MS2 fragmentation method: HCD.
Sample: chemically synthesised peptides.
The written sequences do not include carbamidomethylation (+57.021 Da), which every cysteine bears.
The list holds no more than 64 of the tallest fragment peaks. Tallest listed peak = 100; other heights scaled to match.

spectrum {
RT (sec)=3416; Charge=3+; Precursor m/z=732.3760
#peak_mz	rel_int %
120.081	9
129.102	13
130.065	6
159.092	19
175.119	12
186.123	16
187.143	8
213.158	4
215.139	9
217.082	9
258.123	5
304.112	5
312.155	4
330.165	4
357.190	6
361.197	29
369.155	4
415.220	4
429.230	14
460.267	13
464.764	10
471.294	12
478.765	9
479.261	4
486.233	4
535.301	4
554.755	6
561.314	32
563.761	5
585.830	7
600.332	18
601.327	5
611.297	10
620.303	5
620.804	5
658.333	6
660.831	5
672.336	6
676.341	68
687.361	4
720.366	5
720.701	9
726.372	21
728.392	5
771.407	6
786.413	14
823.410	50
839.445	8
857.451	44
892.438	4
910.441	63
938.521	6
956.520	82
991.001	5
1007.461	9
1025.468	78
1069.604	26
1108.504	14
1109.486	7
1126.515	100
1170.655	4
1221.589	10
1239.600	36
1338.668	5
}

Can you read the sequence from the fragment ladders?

A neutral mass of 2194.106 Da follows from the precursor at m/z 732.3760 with charge 3+.

y ions: C-terminus first, starting mass water plus a proton (19.018):
y1 175.119: +156.101 = R
y2 361.197: +186.078 = W
y3 460.267: +99.070 = V
y4 561.314: +101.047 = T
y5 676.341: +115.027 = D
y6 823.410: +147.069 = F
y7 910.441: +87.031 = S
y8 1025.468: +115.027 = D
y9 1126.515: +101.047 = T
y10 1239.600: +113.085 = L/I
y11 1338.668: +99.068 = V
Between the last y ion and the whole peptide (MH+): 856.45 = residues not identified by this step

b series read N-terminus first; origin at a proton (1.007):
b2 186.123: +185.116 = possibly G + K
b ion 471.294: +285.171 = residues not identified by this step
b ion 600.332: +129.038 = E
b ion 786.413: +186.081 = W
b ion 857.451: +71.038 = A
b ion 956.520: +99.069 = V
b ion 1069.604: +113.084 = L/I
b ion 1170.655: +101.051 = T

From these steps alone: (185.116 Da)(285.171 Da)EWAVLTDSFDTVWR. L is written for L/I.

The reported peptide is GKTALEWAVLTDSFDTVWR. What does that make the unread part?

185.116 Da is GK, whose residues add up to 185.116.
285.171 Da is TAL, whose residues add up to 285.169.
Total: 2194.106 Da calculated, 2194.106 Da from the precursor.

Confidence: 99%
Fragment annotation: y1 175.119, y2 361.197, y3 460.267, y4 561.314, y5 676.341, y6 823.410, y7 910.441, y8 1025.468, y9 1126.515, y9(2+) 563.761, y10 1239.600, y10(2+) 620.303, y11 1338.668, b2 186.123, b5 471.294, b6 600.332, b7 786.413, b8 857.451, b8(2+) 429.230, b9 956.520, b9(2+) 478.765, b10 1069.604, b10(2+) 535.301, b11 1170.655, b11(2+) 585.830, y5-H2O 658.333, y5-NH3(2+) 330.165, y7-H2O 892.438, y8-H2O 1007.461, y9-H2O 1108.504, y9-NH3 1109.486, y9-H2O(2+) 554.755, y10-H2O 1221.589, y10-H2O(2+) 611.297, y11-H2O(2+) 660.831, b8-H2O 839.445, precursor-H2O(3+) 726.372, LT-CO internal 187.143, VL internal 213.158, LT internal 215.139, TD internal 217.082, WA internal 258.123, TDS internal 304.112, WAV internal 357.190, TALE internal 415.220, EWAV internal 486.233, F immonium 120.081, W immonium 159.092, y10(2+)+i 620.804